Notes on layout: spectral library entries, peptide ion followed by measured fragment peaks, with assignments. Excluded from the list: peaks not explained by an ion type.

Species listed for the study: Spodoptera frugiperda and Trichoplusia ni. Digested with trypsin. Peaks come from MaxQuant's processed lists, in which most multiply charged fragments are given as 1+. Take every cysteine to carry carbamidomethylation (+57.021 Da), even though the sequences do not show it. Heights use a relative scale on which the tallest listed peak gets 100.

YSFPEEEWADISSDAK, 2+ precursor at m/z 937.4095
(120.081) 100 "immonium F"
(136.076) 19 "immonium Y"
(159.089) 10 "immonium W"
(199.108) 20 "PE-CO internal"
(218.152) 20 "y2+"
(227.102) 52 "PE internal"
(356.147) 20 "PEE internal"
(485.187) 66 "PEEE internal"
(507.246) 24 "y5+"
(620.325) 53 "y6+"
(735.353) 44 "y7+"
(806.392) 67 "y8+"
(992.474) 61 "y9+"
(1121.518) 17 "y10+"
(1250.551) 50 "y11+"
(1379.605) 23 "y12+"
(1476.654) 92 "y13+"
P(correct): 99%

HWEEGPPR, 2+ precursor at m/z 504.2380
(159.092) 5 "immonium W"
(175.119) 3 "y1+"
(255.145) 3 "y2-NH3+"
(296.151) 30 "a2+"
(324.146) 25 "b2+"
(352.199) 5 "y3-NH3+"
(369.224) 4 "y3+"
(426.246) 25 "y4+"
(427.193) 3 "y7-NH3++"
(435.176) 4 "b3-H2O+"
(453.187) 4 "b3+"
(555.290) 21 "y5+"
(639.253) 6 "b5+"
(666.326) 3 "y6-H2O+"
(684.331) 70 "y6+"
(870.412) 100 "y7+"
(1007.470) 90 "p+"
P(correct): 99%